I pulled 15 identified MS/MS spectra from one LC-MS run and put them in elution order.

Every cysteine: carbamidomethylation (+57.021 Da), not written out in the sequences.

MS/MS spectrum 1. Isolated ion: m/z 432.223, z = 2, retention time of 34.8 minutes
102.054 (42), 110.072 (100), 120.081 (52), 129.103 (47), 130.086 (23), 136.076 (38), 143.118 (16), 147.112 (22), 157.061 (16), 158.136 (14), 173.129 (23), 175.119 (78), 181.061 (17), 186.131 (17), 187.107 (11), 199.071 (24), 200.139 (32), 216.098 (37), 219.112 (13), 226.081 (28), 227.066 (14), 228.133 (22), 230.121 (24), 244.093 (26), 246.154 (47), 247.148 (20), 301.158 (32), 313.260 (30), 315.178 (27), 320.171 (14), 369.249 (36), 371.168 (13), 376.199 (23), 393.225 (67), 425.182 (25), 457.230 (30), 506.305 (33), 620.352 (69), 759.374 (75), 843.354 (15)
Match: NENIFAR (high)
Elemental formula: C37H58N12O12
Annotation:
m/z 102.054: immonium E
m/z 120.081: immonium F
m/z 175.119: y1
m/z 216.098: a2
m/z 226.081: b2-H2O
m/z 227.066: b2-NH3
m/z 244.093: b2
m/z 246.154: y2
m/z 376.199: y3-NH3
m/z 393.225: y3
m/z 506.305: y4
m/z 620.352: y5

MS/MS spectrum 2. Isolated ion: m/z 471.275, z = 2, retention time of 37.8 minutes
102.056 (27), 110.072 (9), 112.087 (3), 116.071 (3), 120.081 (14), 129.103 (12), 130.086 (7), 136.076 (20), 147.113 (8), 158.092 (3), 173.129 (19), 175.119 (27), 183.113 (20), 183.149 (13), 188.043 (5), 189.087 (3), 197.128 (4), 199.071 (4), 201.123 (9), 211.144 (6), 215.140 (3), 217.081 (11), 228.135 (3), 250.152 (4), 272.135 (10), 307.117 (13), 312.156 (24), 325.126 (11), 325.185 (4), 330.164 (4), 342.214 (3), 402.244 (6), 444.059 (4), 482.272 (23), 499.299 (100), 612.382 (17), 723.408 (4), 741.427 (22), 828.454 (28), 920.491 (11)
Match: LSEIPLNR (high)
Elemental formula: C41H72N12O13; Protein match: GTPase Era (era, A0A0B7GUH5); Protein positions: 139-146
Annotation:
m/z 102.056: immonium E
m/z 112.087: immonium R-NH3
m/z 158.092: y1-NH3
m/z 173.129: a2
m/z 175.119: y1
m/z 183.113: b2-H2O
m/z 183.149: IP-CO internal
m/z 189.087: SE-CO internal
m/z 199.071: SE-H2O internal
m/z 201.123: b2
m/z 211.144: IP internal
m/z 217.081: SE internal
m/z 228.135: LN internal
m/z 250.152: y4²⁺
m/z 272.135: y2-NH3
m/z 312.156: b3-H2O
m/z 325.185: PLN internal
m/z 330.164: b3
m/z 402.244: y3
m/z 482.272: y4-NH3
m/z 499.299: y4
m/z 612.382: y5
m/z 723.408: y6-H2O
m/z 741.427: y6
m/z 828.454: y7

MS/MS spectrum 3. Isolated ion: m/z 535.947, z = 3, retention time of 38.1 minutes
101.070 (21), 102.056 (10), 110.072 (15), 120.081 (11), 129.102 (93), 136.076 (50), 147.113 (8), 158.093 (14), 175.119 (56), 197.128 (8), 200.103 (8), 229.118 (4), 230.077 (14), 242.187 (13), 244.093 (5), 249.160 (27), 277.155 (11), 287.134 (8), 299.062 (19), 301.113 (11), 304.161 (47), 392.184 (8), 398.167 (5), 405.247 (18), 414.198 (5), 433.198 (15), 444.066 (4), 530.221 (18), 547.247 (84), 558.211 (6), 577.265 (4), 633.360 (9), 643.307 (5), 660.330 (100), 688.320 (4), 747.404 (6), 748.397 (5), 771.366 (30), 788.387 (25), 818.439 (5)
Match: LKYLDNAQLNEER (high)
Elemental formula: C69H112N20O24; Protein match: Cytoplasmic filament protein A (cfpA, Q9RR47); Protein positions: 390-402
Annotation:
m/z 101.070: immonium Q
m/z 102.056: immonium E
m/z 136.076: immonium Y
m/z 158.093: y1-NH3
m/z 175.119: y1
m/z 200.103: AQ internal
m/z 229.118: LD internal
m/z 230.077: DN internal
m/z 242.187: b2
m/z 244.093: NE internal
m/z 249.160: YL-CO internal
m/z 277.155: YL internal
m/z 287.134: y2-NH3
m/z 301.113: DNA internal
m/z 304.161: y2
m/z 392.184: YLD internal
m/z 405.247: b3
m/z 414.198: LDNA internal
m/z 433.198: y3
m/z 530.221: y4-NH3
m/z 547.247: y4
m/z 633.360: b5
m/z 643.307: y5-NH3
m/z 660.330: y5
m/z 747.404: b6
m/z 771.366: y6-NH3
m/z 788.387: y6
m/z 818.439: b7

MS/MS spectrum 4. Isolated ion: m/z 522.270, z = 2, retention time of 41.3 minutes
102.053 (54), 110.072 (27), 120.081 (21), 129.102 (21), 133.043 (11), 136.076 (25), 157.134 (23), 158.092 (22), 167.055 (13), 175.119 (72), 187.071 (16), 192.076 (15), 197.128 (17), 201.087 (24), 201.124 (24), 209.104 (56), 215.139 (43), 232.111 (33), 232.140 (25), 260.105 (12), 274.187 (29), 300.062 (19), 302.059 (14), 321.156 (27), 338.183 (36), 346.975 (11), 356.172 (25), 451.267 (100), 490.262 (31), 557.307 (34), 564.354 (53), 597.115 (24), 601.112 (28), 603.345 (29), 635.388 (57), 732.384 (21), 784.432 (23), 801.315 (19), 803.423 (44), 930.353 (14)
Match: CVNLPLDGR (high)
Elemental formula: C43H74N14O14S
Annotation:
m/z 133.043: a1
m/z 158.092: y1-NH3
m/z 175.119: y1
m/z 232.111: a2
m/z 232.140: y2
m/z 260.105: b2
m/z 557.307: y5
m/z 784.432: y7
Another precursor seems to contribute: AHFGSEDGEAIIYR (3+, m/z 522.25): b2 209.104, y2 338.183, b3 356.172, y3 451.267, y4 564.354, y5 635.388, b8 801.315

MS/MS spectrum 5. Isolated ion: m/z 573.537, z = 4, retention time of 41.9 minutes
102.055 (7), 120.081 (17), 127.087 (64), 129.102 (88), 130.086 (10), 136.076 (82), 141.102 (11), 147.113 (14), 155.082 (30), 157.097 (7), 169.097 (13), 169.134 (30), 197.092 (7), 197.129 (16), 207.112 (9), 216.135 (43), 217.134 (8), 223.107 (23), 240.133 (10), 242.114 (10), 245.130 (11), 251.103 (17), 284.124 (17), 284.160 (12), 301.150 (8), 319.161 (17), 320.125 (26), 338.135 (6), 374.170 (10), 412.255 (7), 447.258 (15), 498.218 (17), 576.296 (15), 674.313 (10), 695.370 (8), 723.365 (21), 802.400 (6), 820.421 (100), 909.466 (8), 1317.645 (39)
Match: GPSSYAPVSKPADVDPFEKGDK (fairly high)
Elemental formula: C102H155N25O35; Protein match: Cytochrome bd ubiquinol oxidase subunit 1 (cydA, A0A0B7GTI3); Protein positions: 446-467
Annotation:
m/z 102.055: immonium E
m/z 120.081: immonium F
m/z 127.087: a2
m/z 129.102: y1-H2O
m/z 130.086: y1-NH3
m/z 136.076: immonium Y
m/z 141.102: AP-CO internal
m/z 147.113: y1
m/z 155.082: b2
m/z 169.097: AP internal
m/z 169.134: PV-CO internal
m/z 197.129: PV internal
m/z 216.135: SK internal
m/z 217.134: PF-CO internal
m/z 223.107: SY-CO internal
m/z 242.114: b3
m/z 245.130: PF internal
m/z 251.103: SY internal
m/z 284.124: PAD internal
m/z 284.160: PVS internal
m/z 301.150: y3-H2O
m/z 319.161: y3
m/z 320.125: SSY-H2O internal
m/z 338.135: SSY internal
m/z 374.170: PFE internal
m/z 412.255: PVSK internal
m/z 447.258: y4
m/z 498.218: PADVD internal
m/z 576.296: y5
m/z 674.313: PFEKGD internal
m/z 723.365: y6
m/z 802.400: y7-H2O
m/z 820.421: y7
m/z 1317.645: y12

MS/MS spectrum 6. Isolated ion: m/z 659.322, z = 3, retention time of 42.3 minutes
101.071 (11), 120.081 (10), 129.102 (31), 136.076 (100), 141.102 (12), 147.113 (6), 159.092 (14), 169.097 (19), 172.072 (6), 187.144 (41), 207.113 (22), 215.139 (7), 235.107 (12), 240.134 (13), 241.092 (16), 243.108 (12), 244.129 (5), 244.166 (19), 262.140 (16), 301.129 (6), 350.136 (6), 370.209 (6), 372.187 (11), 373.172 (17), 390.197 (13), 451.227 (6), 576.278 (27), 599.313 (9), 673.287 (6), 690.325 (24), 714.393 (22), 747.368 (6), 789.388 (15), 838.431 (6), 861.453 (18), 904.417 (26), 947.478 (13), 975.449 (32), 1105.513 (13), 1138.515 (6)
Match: IDKNQPAAYADVNWQDK (high)
Elemental formula: C87H130N24O29; Protein match: Acetyltransferase, GNAT family (FUT82_00165, A0A0B7GYB2); Protein positions: 68-84
Annotation:
m/z 101.071: immonium Q
m/z 129.102: y1-H2O
m/z 136.076: immonium Y
m/z 141.102: PA-CO internal
m/z 147.113: y1
m/z 159.092: immonium W
m/z 169.097: PA internal
m/z 207.113: AY-CO internal
m/z 235.107: AY internal
m/z 240.134: PAA internal
m/z 243.108: NQ internal
m/z 244.129: y2-H2O
m/z 262.140: y2
m/z 301.129: NW internal
m/z 350.136: YAD internal
m/z 372.187: y3-H2O
m/z 373.172: y3-NH3
m/z 390.197: y3
m/z 576.278: y4
m/z 599.313: b5
m/z 673.287: y5-NH3
m/z 690.325: y5
m/z 789.388: y6
m/z 838.431: b8
m/z 904.417: y7
m/z 975.449: y8
m/z 1138.515: y9

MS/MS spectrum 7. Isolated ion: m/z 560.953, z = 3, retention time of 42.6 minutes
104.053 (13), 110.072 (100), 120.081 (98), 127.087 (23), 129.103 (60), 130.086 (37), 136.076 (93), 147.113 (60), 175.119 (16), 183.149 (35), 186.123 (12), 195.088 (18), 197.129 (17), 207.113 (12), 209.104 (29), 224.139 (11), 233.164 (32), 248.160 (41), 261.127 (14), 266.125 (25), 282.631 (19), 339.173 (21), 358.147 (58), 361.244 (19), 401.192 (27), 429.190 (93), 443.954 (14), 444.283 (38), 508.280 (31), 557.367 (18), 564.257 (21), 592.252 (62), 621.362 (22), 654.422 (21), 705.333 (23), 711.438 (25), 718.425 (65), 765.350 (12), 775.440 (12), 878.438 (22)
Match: YGHAYISNGPIM(ox)LTK (high)
Elemental formula: C76H117N19O22S
Annotation:
m/z 104.053: immonium M
m/z 110.072: immonium H
m/z 129.103: y1-H2O
m/z 130.086: y1-NH3
m/z 136.076: immonium Y
m/z 147.113: y1
m/z 195.088: GH internal
m/z 209.104: HA internal
m/z 248.160: y2
m/z 261.127: IM(ox) internal
m/z 266.125: GHA internal
m/z 358.147: b3
m/z 361.244: y3
m/z 401.192: a4
m/z 429.190: b4
m/z 444.283: y4-CH4SO
m/z 508.280: y4
m/z 557.367: y5-CH4SO
m/z 564.257: a5
m/z 592.252: b5
m/z 621.362: y5
m/z 654.422: y6-CH4SO
m/z 705.333: b6
m/z 711.438: y7-CH4SO
m/z 718.425: y6
m/z 775.440: y7

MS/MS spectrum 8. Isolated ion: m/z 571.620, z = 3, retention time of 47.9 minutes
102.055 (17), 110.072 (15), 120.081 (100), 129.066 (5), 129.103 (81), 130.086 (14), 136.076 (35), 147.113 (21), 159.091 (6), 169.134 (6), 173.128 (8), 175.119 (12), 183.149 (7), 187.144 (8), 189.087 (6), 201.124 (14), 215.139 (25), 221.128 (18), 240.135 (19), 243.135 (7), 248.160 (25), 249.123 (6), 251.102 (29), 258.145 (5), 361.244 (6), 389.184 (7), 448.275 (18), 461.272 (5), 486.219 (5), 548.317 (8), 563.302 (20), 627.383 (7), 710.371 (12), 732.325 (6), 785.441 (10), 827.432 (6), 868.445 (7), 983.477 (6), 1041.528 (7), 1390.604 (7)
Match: IEKMEVDGTFDSLTK (high)
Elemental formula: C74H121N17O27S; Protein match: Small ribosomal subunit protein uS2 (rpsB, A0A0B7GX46); Protein positions: 117-131
Annotation:
m/z 102.055: immonium E
m/z 120.081: immonium F
m/z 129.103: y1-H2O
m/z 130.086: y1-NH3
m/z 147.113: y1
m/z 173.128: SL-CO internal
m/z 201.124: SL internal
m/z 215.139: a2
m/z 221.128: TF-CO internal
m/z 240.135: EK-H2O internal
m/z 243.135: b2
m/z 248.160: y2
m/z 249.123: TF internal
m/z 258.145: EK internal
m/z 361.244: y3
m/z 389.184: EKM internal
m/z 448.275: y4
m/z 563.302: y5
m/z 710.371: y6
m/z 868.445: y8
m/z 983.477: y9

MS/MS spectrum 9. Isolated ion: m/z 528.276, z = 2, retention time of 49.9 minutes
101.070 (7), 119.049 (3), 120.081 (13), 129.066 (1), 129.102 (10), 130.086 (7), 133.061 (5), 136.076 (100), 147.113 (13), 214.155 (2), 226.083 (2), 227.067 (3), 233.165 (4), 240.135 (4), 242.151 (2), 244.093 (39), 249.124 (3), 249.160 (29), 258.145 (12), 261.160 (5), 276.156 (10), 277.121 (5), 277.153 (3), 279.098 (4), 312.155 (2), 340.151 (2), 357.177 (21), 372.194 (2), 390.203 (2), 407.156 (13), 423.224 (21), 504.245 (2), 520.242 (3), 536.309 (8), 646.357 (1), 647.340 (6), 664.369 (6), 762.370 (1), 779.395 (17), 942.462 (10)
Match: LYDQLFEK (high)
Elemental formula: C50H74N10O15; Protein match: Trigger factor (tig, A0AAE6M8H5); Protein positions: 434-441
Annotation:
m/z 101.070: immonium Q
m/z 120.081: immonium F
m/z 129.102: y1-H2O
m/z 130.086: y1-NH3
m/z 136.076: immonium Y
m/z 147.113: y1
m/z 214.155: QL-CO internal
m/z 233.165: LF-CO internal
m/z 242.151: QL internal
m/z 244.093: DQ internal
m/z 249.124: FE-CO internal
m/z 249.160: a2
m/z 258.145: y2-H2O
m/z 261.160: LF internal
m/z 276.156: y2
m/z 277.121: FE internal
m/z 277.153: b2
m/z 279.098: YD internal
m/z 357.177: DQL internal
m/z 390.203: y6²⁺
m/z 407.156: YDQ internal
m/z 423.224: y3
m/z 504.245: DQLF internal
m/z 520.242: b4
m/z 536.309: y4
m/z 646.357: y5-H2O
m/z 647.340: y5-NH3
m/z 664.369: y5
m/z 779.395: y6
m/z 942.462: y7

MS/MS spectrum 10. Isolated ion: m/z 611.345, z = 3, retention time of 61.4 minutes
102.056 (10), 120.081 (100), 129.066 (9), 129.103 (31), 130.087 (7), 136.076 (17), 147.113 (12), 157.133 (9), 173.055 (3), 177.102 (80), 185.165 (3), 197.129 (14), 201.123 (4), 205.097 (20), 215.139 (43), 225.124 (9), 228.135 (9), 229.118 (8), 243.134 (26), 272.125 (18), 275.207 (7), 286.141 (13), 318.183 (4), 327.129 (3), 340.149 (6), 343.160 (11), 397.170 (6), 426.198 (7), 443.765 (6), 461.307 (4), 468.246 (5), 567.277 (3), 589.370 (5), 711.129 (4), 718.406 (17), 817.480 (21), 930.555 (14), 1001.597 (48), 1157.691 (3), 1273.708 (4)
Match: GFIEIDGVAIVEQSVKK (high)
Elemental formula: C83H138N20O26; Protein match: 2-aminoethylphosphonate--pyruvate transaminase (FUT82_08635, A0A0B7GPP9); Protein positions: 26-42
Annotation:
m/z 102.056: immonium E
m/z 120.081: immonium F
m/z 129.103: y1-H2O
m/z 130.087: y1-NH3
m/z 147.113: y1
m/z 173.055: DG internal
m/z 177.102: a2
m/z 201.123: ID-CO internal
m/z 205.097: b2
m/z 215.139: IE-CO internal
m/z 225.124: IE-H2O internal
m/z 228.135: GVA internal
m/z 229.118: ID internal
m/z 243.134: IE internal
m/z 272.125: DGV internal
m/z 275.207: y2
m/z 286.141: IDG internal
m/z 318.183: b3
m/z 343.160: DGVA internal
m/z 461.307: y4
m/z 589.370: y5
m/z 718.406: y6
m/z 817.480: y7
m/z 930.555: y8
m/z 1001.597: y9
m/z 1157.691: y11

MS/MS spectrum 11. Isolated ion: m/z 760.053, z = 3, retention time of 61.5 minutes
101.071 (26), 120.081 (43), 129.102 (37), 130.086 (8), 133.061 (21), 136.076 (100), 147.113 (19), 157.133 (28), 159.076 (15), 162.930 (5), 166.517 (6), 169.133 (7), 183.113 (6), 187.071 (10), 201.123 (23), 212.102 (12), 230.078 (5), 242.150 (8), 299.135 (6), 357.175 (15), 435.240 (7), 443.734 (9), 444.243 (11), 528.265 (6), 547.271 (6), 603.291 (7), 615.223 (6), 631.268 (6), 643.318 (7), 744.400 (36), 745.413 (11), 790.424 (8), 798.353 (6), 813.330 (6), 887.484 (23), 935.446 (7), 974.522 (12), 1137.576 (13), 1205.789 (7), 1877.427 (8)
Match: GEGQTEDILVVYSPNSETLVK (fairly high)
Elemental formula: C99H160N24O37; Protein match: ABC transporter, solute-binding protein (FUT82_08720, A0A0B7GSH4); Protein positions: 23-43
Annotation:
m/z 101.071: immonium Q
m/z 129.102: y1-H2O
m/z 130.086: y1-NH3
m/z 136.076: immonium Y
m/z 147.113: y1
m/z 159.076: a2
m/z 187.071: b2
m/z 299.135: SPN internal
m/z 435.240: y8-H2O²⁺
m/z 444.243: y8²⁺
m/z 790.424: y7
m/z 813.330: b8-NH3
m/z 887.484: y8
m/z 974.522: y9
m/z 1137.576: y10

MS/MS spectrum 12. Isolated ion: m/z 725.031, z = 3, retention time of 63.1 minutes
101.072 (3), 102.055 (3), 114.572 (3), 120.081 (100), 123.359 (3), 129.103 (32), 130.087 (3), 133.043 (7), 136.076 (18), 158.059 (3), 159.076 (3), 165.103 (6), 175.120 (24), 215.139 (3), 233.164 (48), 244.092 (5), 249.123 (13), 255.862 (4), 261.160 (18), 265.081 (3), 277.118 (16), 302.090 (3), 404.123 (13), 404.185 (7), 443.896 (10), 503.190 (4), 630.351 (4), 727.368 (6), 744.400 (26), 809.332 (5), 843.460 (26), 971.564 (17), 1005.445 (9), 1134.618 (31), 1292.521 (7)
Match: IFEFCGADVYKVNIINDR (fairly high)
Elemental formula: C98H149N25O29S; Protein match: Arginine--tRNA ligase (argS, A0AAE6IVN8); Protein positions: 155-172
Annotation:
m/z 102.055: immonium E
m/z 120.081: immonium F
m/z 133.043: immonium C(cam)
m/z 136.076: immonium Y
m/z 175.120: y1
m/z 233.164: a2
m/z 244.092: GAD internal
m/z 249.123: FE-CO internal
m/z 261.160: b2
m/z 277.118: FE internal
m/z 404.123: CGAD internal
m/z 404.185: y3
m/z 630.351: y5
m/z 727.368: y6-NH3
m/z 744.400: y6
m/z 843.460: y7
m/z 971.564: y8
m/z 1134.618: y9

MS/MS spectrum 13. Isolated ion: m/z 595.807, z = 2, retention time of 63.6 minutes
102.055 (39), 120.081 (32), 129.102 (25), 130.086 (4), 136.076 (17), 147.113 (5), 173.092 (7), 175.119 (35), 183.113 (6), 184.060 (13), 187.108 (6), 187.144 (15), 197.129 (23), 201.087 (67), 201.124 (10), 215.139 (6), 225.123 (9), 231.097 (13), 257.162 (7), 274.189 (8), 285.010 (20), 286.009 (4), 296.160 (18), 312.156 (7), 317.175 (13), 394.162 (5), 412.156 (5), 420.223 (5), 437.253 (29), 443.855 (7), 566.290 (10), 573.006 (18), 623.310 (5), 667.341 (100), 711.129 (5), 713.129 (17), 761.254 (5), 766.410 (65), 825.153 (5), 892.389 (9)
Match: (pyro)-QIAEVTEYVR (high)
Elemental formula: C53H83N13O18
Annotation:
m/z 102.055: immonium E
m/z 136.076: immonium Y
m/z 173.092: AE-CO internal
m/z 175.119: y1
m/z 183.113: VT-H2O internal
m/z 197.129: a2
m/z 201.087: AE internal
m/z 201.124: VT internal
m/z 225.123: b2
m/z 231.097: TE internal
m/z 257.162: y2-NH3
m/z 274.189: y2
m/z 296.160: b3
m/z 394.162: TEY internal
m/z 420.223: y3-NH3
m/z 437.253: y3
m/z 566.290: y4
m/z 667.341: y5
m/z 766.410: y6

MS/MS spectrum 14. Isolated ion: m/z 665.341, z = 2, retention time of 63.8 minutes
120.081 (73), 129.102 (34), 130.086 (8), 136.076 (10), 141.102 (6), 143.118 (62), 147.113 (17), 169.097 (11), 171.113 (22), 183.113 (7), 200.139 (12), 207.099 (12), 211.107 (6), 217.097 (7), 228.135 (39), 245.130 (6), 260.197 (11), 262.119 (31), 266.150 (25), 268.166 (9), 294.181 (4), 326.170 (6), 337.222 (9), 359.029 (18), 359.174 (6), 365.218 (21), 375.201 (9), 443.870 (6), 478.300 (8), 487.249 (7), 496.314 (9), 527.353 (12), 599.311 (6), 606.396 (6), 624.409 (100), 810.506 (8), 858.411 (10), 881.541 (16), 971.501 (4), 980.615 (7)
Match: INMIMQSAFFK (high)
Elemental formula: C61H96N14O15S2; Protein match: Pyruvate:ferredoxin (Flavodoxin) oxidoreductase (nifJ, A0AAE6IUL6); Protein positions: 557-567
Annotation:
m/z 120.081: immonium F
m/z 129.102: y1-H2O
m/z 130.086: y1-NH3
m/z 147.113: y1
m/z 200.139: a2
m/z 211.107: b2-NH3
m/z 228.135: b2
m/z 294.181: y2
m/z 359.174: b3
m/z 599.311: y5
m/z 858.411: y7
m/z 971.501: y8
Another precursor seems to contribute: AVFNLLDDKVASVPPAVLK (3+, m/z 666.06): b2 171.113, y2 260.197, y5 527.353, y6 624.409, y8 810.506, y9 881.541, y10 980.615

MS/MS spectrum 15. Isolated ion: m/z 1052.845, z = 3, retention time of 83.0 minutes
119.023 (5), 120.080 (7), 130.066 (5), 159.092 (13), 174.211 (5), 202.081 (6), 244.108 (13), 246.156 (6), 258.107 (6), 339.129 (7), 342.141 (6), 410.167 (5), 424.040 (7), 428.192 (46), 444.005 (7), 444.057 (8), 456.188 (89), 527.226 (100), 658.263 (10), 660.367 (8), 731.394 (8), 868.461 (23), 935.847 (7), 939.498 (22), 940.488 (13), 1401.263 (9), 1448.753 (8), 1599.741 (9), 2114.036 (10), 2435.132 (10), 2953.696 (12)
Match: (pyro)-QTGWAMLASNSVQEVM(ox)DSAVIAHAATLEAR (fairly high)
Elemental formula: C134H214N38O46S2
Annotation:
m/z 159.092: immonium W
m/z 202.081: SN internal
m/z 244.108: GW internal
m/z 246.156: y2
m/z 258.107: QE internal
m/z 428.192: a4
m/z 456.188: b4
m/z 527.226: b5
m/z 658.263: b6
m/z 660.367: y6
m/z 731.394: y7
m/z 868.461: y8
m/z 939.498: y9
m/z 2114.036: y20

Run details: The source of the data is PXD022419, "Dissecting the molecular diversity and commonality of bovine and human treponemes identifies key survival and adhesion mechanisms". The sample: material: cell pellet. Digestion of the proteins employed trypsin. The instrument was Q Exactive.